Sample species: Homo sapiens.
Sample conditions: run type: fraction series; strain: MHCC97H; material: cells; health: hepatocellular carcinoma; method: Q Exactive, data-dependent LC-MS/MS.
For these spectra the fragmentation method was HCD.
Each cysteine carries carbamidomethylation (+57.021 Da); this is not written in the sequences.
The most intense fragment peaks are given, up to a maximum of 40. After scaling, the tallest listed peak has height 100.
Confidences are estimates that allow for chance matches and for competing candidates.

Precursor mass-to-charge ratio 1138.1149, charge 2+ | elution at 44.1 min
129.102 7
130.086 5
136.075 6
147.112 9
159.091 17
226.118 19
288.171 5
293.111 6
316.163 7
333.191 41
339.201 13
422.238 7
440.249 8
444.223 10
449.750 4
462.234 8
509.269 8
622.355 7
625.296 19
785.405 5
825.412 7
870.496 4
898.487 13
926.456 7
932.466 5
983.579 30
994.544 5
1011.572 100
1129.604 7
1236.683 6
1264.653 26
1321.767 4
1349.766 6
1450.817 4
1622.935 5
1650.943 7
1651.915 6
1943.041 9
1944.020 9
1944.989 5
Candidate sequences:
1. RLAACVNLIPQITSIYEWK	99%
Mods: only the fixed ones
Formula: C104H167N27O28S
Monoisotopic mass: 2274.2195 Da
Precursor mass error: -1.9 ppm
Matched intensity: 88%
Bonds covered: 10 of 18
Taxon: Homo sapiens
Observed mass: 2274.215 Da
Explained peaks: 1011.572 (b9) | 333.191 (y2) | 983.579 (a9) | 1264.653 (y10) | 625.296 (y4) | 226.118 (internal PQ) | 159.091 (Imm-W) | 898.487 (b8) | 339.201 (internal IPQ) | 444.223 (y3-H2O) | 1943.041 (b17) | 147.112 (y1) | 440.249 (internal PQIT) | 462.234 (y3) | 825.412 (y6) | 316.163 (y2-NH3) | 129.102 (y1-H2O) | 1650.943 (b15) | 1129.604 (precursor-NH3^2) | 926.456 (y7) | 1236.683 (b11) | 1349.766 (b12) | 293.111 (internal YE) | 136.075 (Imm-Y) | 994.544 (b9-NH3) | 130.086 (y1-NH3) | 1622.935 (a15) | 785.405 (b7) | 1450.817 (b13) | 870.496 (a8) | 1321.767 (a12)